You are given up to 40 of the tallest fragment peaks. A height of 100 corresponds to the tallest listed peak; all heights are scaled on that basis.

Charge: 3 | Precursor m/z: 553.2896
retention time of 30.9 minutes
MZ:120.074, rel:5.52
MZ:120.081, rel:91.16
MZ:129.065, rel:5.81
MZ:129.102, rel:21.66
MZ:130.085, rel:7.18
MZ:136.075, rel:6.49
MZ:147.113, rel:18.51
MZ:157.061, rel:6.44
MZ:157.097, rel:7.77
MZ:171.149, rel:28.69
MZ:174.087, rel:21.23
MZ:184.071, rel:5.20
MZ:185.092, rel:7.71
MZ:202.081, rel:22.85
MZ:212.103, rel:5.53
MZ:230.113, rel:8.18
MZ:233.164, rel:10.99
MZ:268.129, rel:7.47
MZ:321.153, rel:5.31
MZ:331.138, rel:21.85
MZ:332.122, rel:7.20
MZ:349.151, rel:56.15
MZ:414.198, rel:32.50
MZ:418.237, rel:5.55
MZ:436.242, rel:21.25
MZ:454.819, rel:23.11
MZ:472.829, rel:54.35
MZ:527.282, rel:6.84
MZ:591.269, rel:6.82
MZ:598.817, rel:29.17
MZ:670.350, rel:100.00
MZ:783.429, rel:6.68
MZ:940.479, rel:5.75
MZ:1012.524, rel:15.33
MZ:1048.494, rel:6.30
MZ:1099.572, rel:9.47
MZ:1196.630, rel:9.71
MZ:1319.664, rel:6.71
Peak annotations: 120.081 -> imm(F), 129.102 -> y1-H2O, 130.085 -> y1-NH3, 147.113 -> y1, 157.097 -> int. PS-CO, 174.087 -> a2, 184.071 -> b2-H2O, 185.092 -> int. PS, 202.081 -> b2, 212.103 -> int. TQ-H2O, 230.113 -> int. TQ, 321.153 -> a3, 331.138 -> b3-H2O, 332.122 -> b3-NH3, 349.151 -> b3, 414.198 -> int. PSTQ, 436.242 -> y4, 527.282 -> int. PSTQI, 598.817 -> y11^2, 670.350 -> y6, 783.429 -> y7, 1099.572 -> y10, 1196.630 -> y11
Candidates:
- NSFIPSTQIPHSTTK - 99%
Mods: none; Calculated mass: 1656.8471 Da; Precursor error: -0.1 ppm; Bonds covered: 8 of 14; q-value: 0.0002; Protein's organism: Saccharomyces cerevisiae; Stretches of unproven order: N1-S2, S6-Q8, P10-H11, S12-T14

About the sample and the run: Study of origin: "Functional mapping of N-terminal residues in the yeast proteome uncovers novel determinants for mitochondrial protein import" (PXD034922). The sample derives from Saccharomyces cerevisiae. Experimental condition: strain: BY4741; material: cells; genotype: ARD1-protein A tagged; treatment: bait Ard1p (NatA); extract: IgG affinity purification of translating ribosomes (sel-TRAP). Peptides were generated by digestion with trypsin. Which instrument and fragmentation? Q Exactive and HCD.